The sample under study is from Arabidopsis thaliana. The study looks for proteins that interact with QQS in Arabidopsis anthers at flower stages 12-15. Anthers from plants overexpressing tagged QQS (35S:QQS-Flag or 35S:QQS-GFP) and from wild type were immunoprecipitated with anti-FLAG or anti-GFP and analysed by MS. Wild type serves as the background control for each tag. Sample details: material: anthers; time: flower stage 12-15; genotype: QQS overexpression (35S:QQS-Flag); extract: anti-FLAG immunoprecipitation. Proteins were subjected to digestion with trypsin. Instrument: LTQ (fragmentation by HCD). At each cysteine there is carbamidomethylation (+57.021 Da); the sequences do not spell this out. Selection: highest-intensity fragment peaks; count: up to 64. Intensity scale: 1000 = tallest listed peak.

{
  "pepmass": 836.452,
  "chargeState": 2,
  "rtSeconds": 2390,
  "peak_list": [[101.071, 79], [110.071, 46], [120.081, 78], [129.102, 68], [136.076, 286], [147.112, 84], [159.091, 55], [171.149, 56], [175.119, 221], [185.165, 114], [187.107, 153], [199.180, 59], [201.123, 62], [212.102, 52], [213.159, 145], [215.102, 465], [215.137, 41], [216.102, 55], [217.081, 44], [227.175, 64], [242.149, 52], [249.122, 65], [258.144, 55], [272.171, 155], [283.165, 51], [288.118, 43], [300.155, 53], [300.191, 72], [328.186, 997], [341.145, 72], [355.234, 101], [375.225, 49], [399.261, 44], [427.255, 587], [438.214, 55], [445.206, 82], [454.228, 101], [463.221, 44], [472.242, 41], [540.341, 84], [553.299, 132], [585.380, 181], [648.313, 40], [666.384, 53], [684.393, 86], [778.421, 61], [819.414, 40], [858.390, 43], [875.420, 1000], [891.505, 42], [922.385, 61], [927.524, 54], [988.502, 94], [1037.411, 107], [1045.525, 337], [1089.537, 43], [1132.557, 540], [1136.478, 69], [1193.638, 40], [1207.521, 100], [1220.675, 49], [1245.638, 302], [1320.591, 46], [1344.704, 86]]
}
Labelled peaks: y(1) at 175.119 | y(8) at 875.420 | y(8)^2 at 438.214 | y(9) at 988.502 | y(10) at 1045.525 | y(11) at 1132.557 | y(12) at 1245.638 | y(13) at 1344.704 | b(2) at 215.102 | b(3) at 328.186 | b(4) at 427.255 | b(5) at 540.341 | b(7) at 684.393 | y(8)-17 at 858.390 | b(7)-18 at 666.384 | a(2) at 187.107 | a(3) at 300.191 | a(4) at 399.261 | internal-VI-28 at 185.165 | internal-IS at 201.123 | internal-VI at 213.159 | internal-ISG at 258.144
Peptide call: DVIVISGLPANTSTER
Certainty: 0.99
PTMs: none
Calculated monoisotopic mass: 1670.8839 Da
Intensity explained: 65%
Bonds covered: 8 of 15
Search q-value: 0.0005
Neutral mass: 1670.889 Da
Residues whose order the peaks leave open: D1-V2, P9-E15